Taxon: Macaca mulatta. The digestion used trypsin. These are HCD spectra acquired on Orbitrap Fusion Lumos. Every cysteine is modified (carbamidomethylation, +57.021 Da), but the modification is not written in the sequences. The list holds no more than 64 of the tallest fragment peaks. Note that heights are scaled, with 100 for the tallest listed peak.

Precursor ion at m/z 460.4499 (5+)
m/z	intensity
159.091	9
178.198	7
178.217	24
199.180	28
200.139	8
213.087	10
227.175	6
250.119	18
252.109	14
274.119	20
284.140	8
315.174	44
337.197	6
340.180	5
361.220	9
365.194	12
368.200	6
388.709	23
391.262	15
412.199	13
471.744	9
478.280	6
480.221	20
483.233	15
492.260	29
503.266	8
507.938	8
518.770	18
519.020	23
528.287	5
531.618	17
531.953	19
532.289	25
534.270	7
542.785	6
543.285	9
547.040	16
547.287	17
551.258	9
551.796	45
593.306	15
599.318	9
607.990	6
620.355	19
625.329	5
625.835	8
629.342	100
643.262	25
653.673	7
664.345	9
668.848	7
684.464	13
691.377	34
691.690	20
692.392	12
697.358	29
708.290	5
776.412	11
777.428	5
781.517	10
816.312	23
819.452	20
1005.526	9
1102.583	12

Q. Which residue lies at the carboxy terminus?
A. Arginine [R].

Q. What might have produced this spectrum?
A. ILGGHLDAKGSFPWQAKMVSR
Chance of being right: 99%

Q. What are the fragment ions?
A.
  159.091 W immonium
  199.180 a2
  227.175 b2
  252.109 GGH internal
  337.197 y6-H2O²⁺
  361.220 y3
  365.194 LGGH internal
  368.200 y9³⁺
  412.199 PWQ internal
  478.280 b5
  483.233 PWQA internal
  492.260 y4
  503.266 y8²⁺
  507.938 y13³⁺
  531.618 y14³⁺
  531.953 y14³⁺ M+1
  532.289 y14³⁺ M+2
  542.785 y9-H2O²⁺
  543.285 y9-NH3²⁺
  551.796 y9²⁺
  620.355 y5
  625.329 y10²⁺
  668.848 y11²⁺
  697.358 y12²⁺
  777.428 b8
  819.452 y7
  1005.526 y8
  1102.583 y9